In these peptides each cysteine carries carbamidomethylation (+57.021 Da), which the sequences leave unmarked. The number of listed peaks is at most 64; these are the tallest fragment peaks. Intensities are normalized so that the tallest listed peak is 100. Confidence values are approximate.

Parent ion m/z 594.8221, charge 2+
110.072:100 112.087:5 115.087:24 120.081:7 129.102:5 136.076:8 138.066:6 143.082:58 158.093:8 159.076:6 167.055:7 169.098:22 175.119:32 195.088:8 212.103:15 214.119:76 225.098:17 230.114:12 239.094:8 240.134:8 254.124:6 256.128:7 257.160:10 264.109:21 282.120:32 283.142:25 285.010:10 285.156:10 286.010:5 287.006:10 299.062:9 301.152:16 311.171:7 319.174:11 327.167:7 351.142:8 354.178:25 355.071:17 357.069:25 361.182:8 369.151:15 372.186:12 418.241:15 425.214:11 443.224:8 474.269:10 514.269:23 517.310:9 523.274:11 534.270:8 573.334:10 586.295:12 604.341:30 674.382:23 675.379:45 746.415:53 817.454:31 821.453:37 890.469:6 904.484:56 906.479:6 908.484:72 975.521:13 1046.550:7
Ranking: {"AAAASAAASVVSGR": "very strong"}
Modifications: none
Molecular formula: C48H85N17O18
Monoisotopic mass: 1187.6258 Da
Mass error: +3.2 ppm
Matched intensity: 49%
Bonds covered: 11 of 13
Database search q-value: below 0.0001
Observed mass: 1187.630 Da
Order not shown by the fragments: S12-G13
Peaks accounted for:
- 175.119: y1
- 319.174: y3
- 418.241: y4
- 517.310: y5
- 604.341: y6
- 675.379: y7
- 746.415: y8
- 817.454: y9
- 904.484: y10
- 975.521: y11
- 1046.550: y12
- 143.082: b2
- 214.119: b3
- 285.156: b4
- 372.186: b5
- 443.224: b6
- 158.093: y1-NH3
- 354.178: b5-H2O
- 425.214: b6-H2O
- 115.087: a2
- 257.160: a4
- 159.076: internal AS
- 212.103: internal AAS-H2O
- 230.114: internal AAS
- 301.152: internal AAAS
- 112.087: imm. R-NH3
Likely also present: SGHSFTVLGER (2+), giving b3 282.120, y3 361.182, b4 369.151, y4 474.269, y5 573.334, y6 674.382, y7 821.453, y8 908.484

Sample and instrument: The sample was sourced from Chlamydomonas reinhardtii. The sample was digested using trypsin. The instrument in this experiment was Q Exactive HF; ions were fragmented by HCD.